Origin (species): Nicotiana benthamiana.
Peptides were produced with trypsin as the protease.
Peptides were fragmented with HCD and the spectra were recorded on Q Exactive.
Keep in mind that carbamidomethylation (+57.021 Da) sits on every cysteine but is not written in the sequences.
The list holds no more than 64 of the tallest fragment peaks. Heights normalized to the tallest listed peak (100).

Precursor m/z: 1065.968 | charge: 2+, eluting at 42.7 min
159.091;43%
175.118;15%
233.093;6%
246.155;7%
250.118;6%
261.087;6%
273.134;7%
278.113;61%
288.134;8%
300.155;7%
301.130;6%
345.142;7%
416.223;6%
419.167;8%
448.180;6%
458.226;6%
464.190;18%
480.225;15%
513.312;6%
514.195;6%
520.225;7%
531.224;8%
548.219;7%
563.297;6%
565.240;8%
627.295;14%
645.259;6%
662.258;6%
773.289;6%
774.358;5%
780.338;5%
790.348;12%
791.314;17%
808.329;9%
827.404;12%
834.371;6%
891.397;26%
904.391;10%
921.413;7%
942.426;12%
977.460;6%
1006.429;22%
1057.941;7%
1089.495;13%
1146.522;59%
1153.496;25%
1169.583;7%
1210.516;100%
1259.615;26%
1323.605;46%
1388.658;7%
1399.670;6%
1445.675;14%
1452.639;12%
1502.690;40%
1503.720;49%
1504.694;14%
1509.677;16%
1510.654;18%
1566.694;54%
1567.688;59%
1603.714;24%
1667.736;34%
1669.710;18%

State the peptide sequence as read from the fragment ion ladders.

Precursor neutral mass is 2129.921 Da (m/z 1065.968, charge state 2+).

y ladder, starting at 19.018 for water plus a proton, read from the C-terminus:
y1 175.118: +156.100 = R
y2 246.155: +71.037 = A
y4 480.225: +234.070 = a gap (could be M(+15.99) + S, in either order)
y5 627.295: +147.070 = F
y6 790.348: +163.053 = Y
y7 891.397: +101.049 = T
y8 1006.429: +115.032 = D
y9 1153.496: +147.067 = F
y10 1210.516: +57.020 = G
y11 1323.605: +113.089 = L/I
y12 1452.639: +129.034 = E
y13 1509.677: +57.038 = G
y14 1566.694: +57.017 = G
y15 1667.736: +101.042 = T
What remains between the final y ion and the whole peptide (MH+)? 463.19 = an unread stretch

b series read N-terminus first; origin at a proton (1.007):
b2 278.113: +277.106 = a gap (could be N + Y, in either order)
b3 464.190: +186.077 = W
b4 565.240: +101.050 = T
b ion 808.329: +243.089 = a gap (could be D + Q, or E + N, or G + W, in either order)
b ion 921.413: +113.084 = L/I

That gives <277.106>WTGGELGFDTYF<234.070>AR; these steps do not settle the rest. L is written for L/I.

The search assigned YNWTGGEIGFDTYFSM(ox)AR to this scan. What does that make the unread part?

YN accounts for the 277.106 gap (calc. 277.106).
SM(ox) accounts for the 234.070 gap (calc. 234.067).
Whole peptide: calculated 2129.915 Da, measured 2129.921.

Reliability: 99%
Fragment assignments: 175.12: y1, 246.16: y2, 480.23: y4, 627.30: y5, 790.35: y6, 891.40: y7, 1006.43: y8, 1153.50: y9, 1210.52: y10, 1323.61: y11, 1452.64: y12, 1509.68: y13, 1566.69: y14, 1667.74: y15, 834.37: y15^2+, 278.11: b2, 464.19: b3, 565.24: b4, 808.33: b7, 921.41: b8, 416.22: y4-CH4SO, 827.40: y7-CH4SO, 942.43: y8-CH4SO, 1089.50: y9-CH4SO, 1146.52: y10-CH4SO, 1445.68: y13-CH4SO, 1502.69: y14-CH4SO, 261.09: b2-NH3, 548.22: b4-NH3, 662.26: b6-NH3, 791.31: b7-NH3, 904.39: b8-NH3, 250.12: a2, 273.13: int. NW-CO, 288.13: int. WT, 300.16: int. GEI, 301.13: int. NW, 345.14: int. TGGE, 159.09: immonium W, 1567.69: y14 13C